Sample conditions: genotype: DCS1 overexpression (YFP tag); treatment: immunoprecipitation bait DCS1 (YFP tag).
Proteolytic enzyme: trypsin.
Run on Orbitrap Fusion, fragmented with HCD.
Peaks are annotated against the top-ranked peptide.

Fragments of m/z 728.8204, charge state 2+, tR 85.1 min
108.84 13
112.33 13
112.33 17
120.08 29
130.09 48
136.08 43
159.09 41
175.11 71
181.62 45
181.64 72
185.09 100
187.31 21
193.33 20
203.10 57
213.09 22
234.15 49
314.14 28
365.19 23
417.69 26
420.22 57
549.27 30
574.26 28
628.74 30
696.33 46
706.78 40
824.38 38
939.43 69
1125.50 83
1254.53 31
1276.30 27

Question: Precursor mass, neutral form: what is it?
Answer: Using (m/z − 1.00728) × 2, the mass is 1455.626 Da.

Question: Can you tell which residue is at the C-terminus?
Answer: Lysine (K).

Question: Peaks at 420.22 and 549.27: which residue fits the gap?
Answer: The match is glutamate (E): gap 129.05, residue mass 129.04.

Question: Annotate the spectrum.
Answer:
m/z 120.08: imm. F
m/z 130.09: y1-17
m/z 159.09: imm. W
m/z 175.11: a2
m/z 185.09: b2-18
m/z 203.10: b2
m/z 234.15: y2
m/z 314.14: b3-18
m/z 420.22: y3
m/z 549.27: y4
m/z 696.33: y5
m/z 824.38: y6
m/z 939.43: y7
m/z 1125.50: y8
m/z 1254.53: y9

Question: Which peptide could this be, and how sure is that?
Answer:
1. TTEWDQFEWSK, probability 99%

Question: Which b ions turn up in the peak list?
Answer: b2.

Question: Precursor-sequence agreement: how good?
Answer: The theoretical value, m/z 728.8226, yields a relative error of -3.0 ppm.

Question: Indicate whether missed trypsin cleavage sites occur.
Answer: Missed cleavages: none.

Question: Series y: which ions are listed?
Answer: y2, y3, y4, y5, y6, y7, y8 and y9.